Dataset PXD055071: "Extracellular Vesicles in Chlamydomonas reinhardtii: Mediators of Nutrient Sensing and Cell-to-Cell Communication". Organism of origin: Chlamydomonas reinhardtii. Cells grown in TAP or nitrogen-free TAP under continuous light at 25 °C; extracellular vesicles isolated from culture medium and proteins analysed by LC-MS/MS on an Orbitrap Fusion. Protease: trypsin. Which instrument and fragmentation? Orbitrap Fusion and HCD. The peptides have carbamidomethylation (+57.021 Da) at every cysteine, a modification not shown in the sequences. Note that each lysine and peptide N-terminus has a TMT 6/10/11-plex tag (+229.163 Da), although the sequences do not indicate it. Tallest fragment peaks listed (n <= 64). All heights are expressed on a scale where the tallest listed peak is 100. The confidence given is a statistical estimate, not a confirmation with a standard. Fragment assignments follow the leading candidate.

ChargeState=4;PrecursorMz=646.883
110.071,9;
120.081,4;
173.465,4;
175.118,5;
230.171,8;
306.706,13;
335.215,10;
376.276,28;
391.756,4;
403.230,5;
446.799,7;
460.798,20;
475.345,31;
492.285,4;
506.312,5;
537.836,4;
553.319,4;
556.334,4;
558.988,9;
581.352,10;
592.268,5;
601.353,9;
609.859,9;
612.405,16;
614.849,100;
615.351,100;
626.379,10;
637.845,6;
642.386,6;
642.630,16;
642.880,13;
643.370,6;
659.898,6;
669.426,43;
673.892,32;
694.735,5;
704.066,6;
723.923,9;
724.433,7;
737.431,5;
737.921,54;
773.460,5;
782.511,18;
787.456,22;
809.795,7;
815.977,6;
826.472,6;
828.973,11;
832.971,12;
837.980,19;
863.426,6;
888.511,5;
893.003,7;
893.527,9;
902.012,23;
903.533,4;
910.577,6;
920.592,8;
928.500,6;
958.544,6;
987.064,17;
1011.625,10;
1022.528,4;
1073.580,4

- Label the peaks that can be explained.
  376.276 y1 +K
475.345 y2 +V
612.405 y3 +H
306.706 y3++
669.426 y4 +G
335.215 y4++
782.511 y5 +L
391.756 y5++
910.577 y6 +Q
1011.625 y7 +T
506.312 y7++
832.971 y14++
920.592 b7
460.798 b7++
537.836 b9++ +PG
581.352 b10++ +S
609.859 b11++ +G
673.892 b12++ +Q
737.921 b13++ +Q
787.456 b14++ +V
837.980 b15++ +T
902.012 b16++ +Q
958.544 b17++ +L
987.064 b18++ +G
704.066 b19+++ +H
601.353 b11-NH3++
828.973 b15-H2O++
893.003 b16-H2O++
642.386 p-H2O++++
642.630 p-NH3++++
110.071 imm(H)
230.171 intact tag
642.880 p-NH3++++ M+1

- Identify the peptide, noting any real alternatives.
    AGRPIPVPGSGQQVTQLGHVK (confidence 0.99)